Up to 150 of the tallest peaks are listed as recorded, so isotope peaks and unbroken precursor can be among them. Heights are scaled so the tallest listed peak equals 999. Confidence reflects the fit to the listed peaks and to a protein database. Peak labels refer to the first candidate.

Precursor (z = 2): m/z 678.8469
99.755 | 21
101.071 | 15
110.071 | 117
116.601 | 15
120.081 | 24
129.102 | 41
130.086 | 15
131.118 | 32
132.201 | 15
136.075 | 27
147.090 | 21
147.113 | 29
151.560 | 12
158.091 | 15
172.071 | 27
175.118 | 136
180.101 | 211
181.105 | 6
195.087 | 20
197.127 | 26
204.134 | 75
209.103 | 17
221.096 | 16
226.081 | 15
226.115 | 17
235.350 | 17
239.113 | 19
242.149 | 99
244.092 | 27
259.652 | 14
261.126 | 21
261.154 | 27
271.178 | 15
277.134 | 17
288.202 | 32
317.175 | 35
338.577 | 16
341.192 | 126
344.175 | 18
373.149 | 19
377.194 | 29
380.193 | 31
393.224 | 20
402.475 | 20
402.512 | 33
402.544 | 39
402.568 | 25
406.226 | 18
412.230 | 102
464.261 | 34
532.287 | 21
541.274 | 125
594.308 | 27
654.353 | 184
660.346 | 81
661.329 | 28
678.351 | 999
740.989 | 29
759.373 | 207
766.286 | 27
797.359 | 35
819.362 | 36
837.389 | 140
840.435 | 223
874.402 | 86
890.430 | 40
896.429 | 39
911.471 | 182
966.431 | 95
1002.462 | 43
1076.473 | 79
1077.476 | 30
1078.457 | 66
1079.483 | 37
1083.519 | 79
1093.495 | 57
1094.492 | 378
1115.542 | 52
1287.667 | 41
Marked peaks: 175.118 is y1 +R | 759.373 is y7 | 380.193 is y7(2+) | 874.402 is y8 +D | 1002.462 is y9 +Q | 1115.542 is y10 +L | 242.149 is b2 +LQ | 158.091 is y1-NH3 | 101.071 is immonium Q
Candidate sequences:
  LQLQDPNSAQSR - 0.90
Elemental formula: C55H93N19O21
Calculated mass: 1355.6793 Da
Mass error: -0.1 ppm
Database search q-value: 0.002
Protein's organism: Schistosoma mansoni
Measured neutral mass: 1355.679 Da
Probably mixed in: ASNGDAWLEAHGK, charge 2, m/z 678.32; its peaks: 147.113 is y1 | 204.134 is y2 | 341.192 is y3 | 412.230 is y4 | 541.274 is y5 | 654.353 is y6 | 840.435 is y7 | 911.471 is y8 | 1083.519 is y10

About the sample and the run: The sample comes from Schistosoma mansoni. Experimental condition: material: esophageal fragment of adult worm; time: adult, 45 days after mouse infection. enzyme=trypsin. Source instrument: Q Exactive HF.